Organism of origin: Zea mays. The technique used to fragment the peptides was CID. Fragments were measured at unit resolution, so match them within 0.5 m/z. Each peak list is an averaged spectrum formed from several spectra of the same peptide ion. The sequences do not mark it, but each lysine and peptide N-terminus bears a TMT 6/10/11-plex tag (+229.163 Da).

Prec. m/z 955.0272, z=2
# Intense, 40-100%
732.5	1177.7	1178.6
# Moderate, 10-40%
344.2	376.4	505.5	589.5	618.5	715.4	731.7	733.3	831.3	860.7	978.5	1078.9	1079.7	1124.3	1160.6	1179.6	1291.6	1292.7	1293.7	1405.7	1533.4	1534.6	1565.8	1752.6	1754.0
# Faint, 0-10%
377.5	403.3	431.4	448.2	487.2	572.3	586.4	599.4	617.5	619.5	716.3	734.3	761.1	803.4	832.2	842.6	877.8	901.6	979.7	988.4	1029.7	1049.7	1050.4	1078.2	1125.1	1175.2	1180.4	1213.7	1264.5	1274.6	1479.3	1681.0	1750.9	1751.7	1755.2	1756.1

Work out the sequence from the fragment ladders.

Charge 2+ and m/z 955.0272 put the neutral mass of the precursor at 1908.040 Da.

Reading from the C-terminal end, the y series starts at water plus a proton (19.018):
y1 376.4: +357.4 = K(+229.16)
y2 505.5: +129.1 = E
y3 618.5: +113.0 = L/I
y4 731.7: +113.2 = L/I
y5 860.7: +129.0 = E
y7 1078.9: +218.2 = perhaps A + F, or A + M(+15.99), or C + D, or M + S (order unknown)
y8 1177.7: +98.8 = V
y9 1292.7: +115.0 = D
y11 1565.8: +273.1 = perhaps S + W (order unknown)
The whole peptide (MH+) lies 343.2 above the last y ion, matching N with the terminal +229.16

Starting from a proton (1.007), the b series reads from the N-terminus:
b1 344.2: +343.2 = N with the terminal +229.16
b2 431.4: +87.2 = S
b3 617.5: +186.1 = W
b4 732.5: +115.0 = D
b5 831.3: +98.8 = V
b6 978.5: +147.2 = F
b7 1049.7: +71.2 = A
b9 1291.6: +241.9 = perhaps E + L/I, or N + Q (order unknown)
Spacing between the final b ion and MH+ minus water: 599.4 = an unassigned stretch

Result: NSWDVFAEILEK, 1908.040 Da (calculated). The masses do not tell L from I, so that choice is not read from the ladders.

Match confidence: near certain, 99%
Peak labels:
y1	376.4
y2	505.5
y3	618.5
y4	731.7
y5	860.7
y7	1078.9
y8	1177.7
y9	1292.7
y11	1565.8
b1	344.2
b2	431.4
b3	617.5
b4	732.5
b5	831.3
b6	978.5
b7	1049.7
b9	1291.6
y2-H2O	487.2
y5-H2O	842.6
b3-H2O	599.4
b4-NH3	715.4
b8-H2O	1160.6
b9-NH3	1274.6
a2	403.3
a5	803.4
a3 or y8++	589.5
y1 13C	377.5
y3 13C	619.5
b4-NH3 13C	716.3
b4 13C	733.3
b5 13C	832.2
b6 13C	979.7
y7 13C	1079.7
y9 13C	1293.7